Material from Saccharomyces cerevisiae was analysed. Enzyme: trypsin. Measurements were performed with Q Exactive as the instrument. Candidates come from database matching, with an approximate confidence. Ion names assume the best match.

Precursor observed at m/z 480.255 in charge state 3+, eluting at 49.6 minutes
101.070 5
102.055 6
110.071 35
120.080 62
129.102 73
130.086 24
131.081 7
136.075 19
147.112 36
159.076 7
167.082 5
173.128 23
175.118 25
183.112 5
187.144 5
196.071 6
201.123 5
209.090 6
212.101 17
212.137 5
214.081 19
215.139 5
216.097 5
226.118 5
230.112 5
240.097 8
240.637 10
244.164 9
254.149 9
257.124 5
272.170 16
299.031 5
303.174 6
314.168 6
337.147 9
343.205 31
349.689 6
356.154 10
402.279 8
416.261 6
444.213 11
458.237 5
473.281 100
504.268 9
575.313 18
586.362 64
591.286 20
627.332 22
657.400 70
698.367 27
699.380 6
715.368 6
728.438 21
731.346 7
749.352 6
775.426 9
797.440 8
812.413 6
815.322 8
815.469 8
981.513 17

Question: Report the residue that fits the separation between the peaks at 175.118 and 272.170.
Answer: Difference 97.052, in line with proline (P) (residue mass 97.053).

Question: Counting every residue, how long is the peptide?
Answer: Residues: 13.

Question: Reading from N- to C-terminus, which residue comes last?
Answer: It is arginine (R).

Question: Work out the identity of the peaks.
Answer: y1 175.12 | y2 272.17 | y3 343.21 | y4^2 240.64 | y5 627.33 | y5^2 314.17 | y6 698.37 | y6^2 349.69 | y7 797.44 | y9 981.51 | b4 458.24 | b8 812.41 | b2-18 212.14 | imm H 110.07 | imm F 120.08

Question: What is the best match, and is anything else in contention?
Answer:
1. KTNNPSVAFHAPR [99%]

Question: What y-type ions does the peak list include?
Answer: y1, y2, y3, y4, y5, y6, y7 and y9.

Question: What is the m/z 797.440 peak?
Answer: The peak at m/z 797.440 is the ion y7, which here means the last 7 residues (VAFHAPR), charge 1+.

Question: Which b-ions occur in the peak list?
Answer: b4 and b8.

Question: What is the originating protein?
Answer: Acetyl-coenzyme A synthetase 1 (ACS1, Q01574), residues 277 to 289.